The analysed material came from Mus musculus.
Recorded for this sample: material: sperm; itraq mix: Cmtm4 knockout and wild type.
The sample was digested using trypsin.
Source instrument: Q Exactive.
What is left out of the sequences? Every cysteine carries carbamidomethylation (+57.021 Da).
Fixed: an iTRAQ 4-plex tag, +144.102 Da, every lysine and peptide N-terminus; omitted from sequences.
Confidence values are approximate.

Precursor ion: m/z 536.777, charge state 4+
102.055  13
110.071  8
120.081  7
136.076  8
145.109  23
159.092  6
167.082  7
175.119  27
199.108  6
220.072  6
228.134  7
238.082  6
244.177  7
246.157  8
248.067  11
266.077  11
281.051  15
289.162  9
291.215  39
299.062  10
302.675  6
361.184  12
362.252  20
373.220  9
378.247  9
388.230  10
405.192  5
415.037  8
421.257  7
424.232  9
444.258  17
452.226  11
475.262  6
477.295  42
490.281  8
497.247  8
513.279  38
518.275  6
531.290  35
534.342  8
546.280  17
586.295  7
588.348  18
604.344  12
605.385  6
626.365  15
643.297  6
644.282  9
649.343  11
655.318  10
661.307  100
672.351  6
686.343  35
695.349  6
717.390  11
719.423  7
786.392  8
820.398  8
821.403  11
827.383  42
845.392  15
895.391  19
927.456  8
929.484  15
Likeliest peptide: VEASIEPERNPEGDWK [99%]
PTMs: only the fixed ones
Calculated monoisotopic mass: 2143.0789 Da
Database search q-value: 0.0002
Protein: Dickkopf-like protein 1 (Dkkl1, Q9QZL9)
Species: Mus musculus
Neutral mass: 2143.079 Da
Order taken from the database: I5-E6, P7-E12, G13-D14
What each peak is:
102.055  13 [imm. E]
110.071  8 [?]
120.081  7 [?]
136.076  8 [?]
145.109  23 [tag ion]
159.092  6 [imm. W]
167.082  7 [?]
175.119  27 [?]
199.108  6 [?]
220.072  6 [?]
228.134  7 [?]
238.082  6 [?]
244.177  7 [b1]
246.157  8 [?]
248.067  11 [?]
266.077  11 [?]
281.051  15 [?]
289.162  9 [?]
291.215  39 [y1]
299.062  10 [?]
302.675  6 [?]
361.184  12 [?]
362.252  20 [?]
373.220  9 [b2]
378.247  9 [?]
388.230  10 [?]
405.192  5 [?]
415.037  8 [?]
421.257  7 [?]
424.232  9 [?]
444.258  17 [b3]
452.226  11 [?]
475.262  6 [?]
477.295  42 [y2]
490.281  8 [?]
497.247  8 [int(PERN)]
513.279  38 [b4-H2O]
518.275  6 [?]
531.290  35 [b4]
534.342  8 [?]
546.280  17 [?]
586.295  7 [?]
588.348  18 [?]
604.344  12 [?]
605.385  6 [?]
626.365  15 [b5-H2O]
643.297  6 [?]
644.282  9 [?]
649.343  11 [y4]
655.318  10 [?]
661.307  100 [?]
672.351  6 [?]
686.343  35 [y10^2+]
695.349  6 [?]
717.390  11 [?]
719.423  7 [?]
786.392  8 [?]
820.398  8 [?]
821.403  11 [?]
827.383  42 [?]
845.392  15 [?]
895.391  19 [?]
927.456  8 [?]
929.484  15 [?]